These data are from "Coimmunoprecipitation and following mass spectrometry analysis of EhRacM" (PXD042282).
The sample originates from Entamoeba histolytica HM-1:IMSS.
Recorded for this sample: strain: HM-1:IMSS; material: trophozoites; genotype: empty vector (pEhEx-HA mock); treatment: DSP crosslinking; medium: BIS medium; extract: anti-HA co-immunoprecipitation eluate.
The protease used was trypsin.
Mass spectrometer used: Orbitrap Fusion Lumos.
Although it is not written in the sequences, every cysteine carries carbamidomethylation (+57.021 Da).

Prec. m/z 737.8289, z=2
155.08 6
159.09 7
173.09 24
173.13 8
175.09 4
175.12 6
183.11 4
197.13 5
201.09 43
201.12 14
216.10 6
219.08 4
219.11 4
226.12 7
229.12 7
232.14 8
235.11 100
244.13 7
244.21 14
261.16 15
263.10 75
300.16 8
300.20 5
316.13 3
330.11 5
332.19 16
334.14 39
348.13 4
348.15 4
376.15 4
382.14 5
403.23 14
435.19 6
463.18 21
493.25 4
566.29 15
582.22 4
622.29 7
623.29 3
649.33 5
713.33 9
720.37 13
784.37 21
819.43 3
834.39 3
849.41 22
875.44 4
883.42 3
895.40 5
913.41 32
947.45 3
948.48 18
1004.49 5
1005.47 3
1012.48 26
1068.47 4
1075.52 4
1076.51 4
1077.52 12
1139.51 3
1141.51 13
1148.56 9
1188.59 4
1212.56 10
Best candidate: DFAEVEAM[+15.9949]YAANK (firm)
Modified residues: oxidation on M8
Formula: C64H95N15O23S
Mass error: -0.9 ppm
Intensity explained: 81%
Bonds covered: 10 of 12
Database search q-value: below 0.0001
Measured neutral mass: 1473.643 Da
Order taken from the database: D1-F2, N12-K13
Matched peaks:
a2 235.11
b2 263.10
internal-AE 201.09
b3 334.14
y8 913.41
y9 1012.48
internal-AE-CO 173.09
y8-CH4SO 849.41
b4 463.18
y7 784.37
y9-CH4SO 948.48
y3 332.19
y2 261.16
y5 566.29
y4 403.23
internal-EV-CO 201.12
y7-CH4SO 720.37
y10 1141.51
y10-CH4SO 1077.52
y11 1212.56
y6 713.33
y11-CH4SO 1148.56
internal-AEV 300.16
y2-NH3 244.13
internal-EV 229.12
a4 435.19
y6-CH4SO 649.33
internal-EAM[+15.9949]-H2O 330.11
internal-AM[+15.9949]Y 382.14
y8-H2O 895.40
internal-FA 219.11
internal-FAE 348.15
internal-EAM[+15.9949] 348.13
internal-AM[+15.9949] 219.08
b3-H2O 316.13